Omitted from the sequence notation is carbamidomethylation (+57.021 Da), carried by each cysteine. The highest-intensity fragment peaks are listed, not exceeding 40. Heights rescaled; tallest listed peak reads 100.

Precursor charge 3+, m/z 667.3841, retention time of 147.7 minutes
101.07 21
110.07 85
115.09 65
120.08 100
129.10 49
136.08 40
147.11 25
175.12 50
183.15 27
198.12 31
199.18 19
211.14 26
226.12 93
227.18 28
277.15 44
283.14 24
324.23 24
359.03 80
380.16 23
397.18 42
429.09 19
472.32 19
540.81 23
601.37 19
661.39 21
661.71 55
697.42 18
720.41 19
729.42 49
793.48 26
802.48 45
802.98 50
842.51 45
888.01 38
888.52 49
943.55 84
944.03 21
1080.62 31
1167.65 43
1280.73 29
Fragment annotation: 175.12: y1+ +R | 472.32: y4+ +LLA | 601.37: y5+ +E | 729.42: y6+ +Q | 842.51: y7+ +L | 943.55: y8+ +T | 1080.62: y9+ +H | 540.81: y9++ | 1167.65: y10+ +S | 1280.73: y11+ +L | 697.42: y12++ +L | 802.48: y14++ +PL | 888.01: y16++ +GN | 226.12: b2+ +PQ | 283.14: b3+ +G | 397.18: b4+ +N | 720.41: b7+ +PLL | 793.48: y14-H2O++ | 380.16: b4-NH3+ | 198.12: a2+ | 661.71: p-NH3+++ | 183.15: int. PL-CO | 199.18: int. LL-CO | 211.14: int. PL | 227.18: int. LL | 324.23: int. PLL | 101.07: immonium Q | 110.07: immonium H | 802.98: y14++ iso1 | 888.52: y16++ iso1
Proposed sequence: PQGNPLLLSHTLQELLAR
Match confidence: high
Modifications: none
Calculated monoisotopic mass: 1999.1215 Da
Bond coverage: 13 of 17
Species: Homo sapiens
Measured neutral mass: 1999.130 Da
Residues whose order the peaks leave open: P1-Q2, P5-L6, L15-A17

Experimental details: The biological source of the sample is Homo sapiens. Recorded for this sample: strain: primary erythroid progenitor (CFU-E) cells; material: whole cell lysate; clinical group: healthy donor; treatment: unstimulated, growth factor deprived; method: label-free LC-MS/MS, Q Exactive. Fragmentation was done with HCD.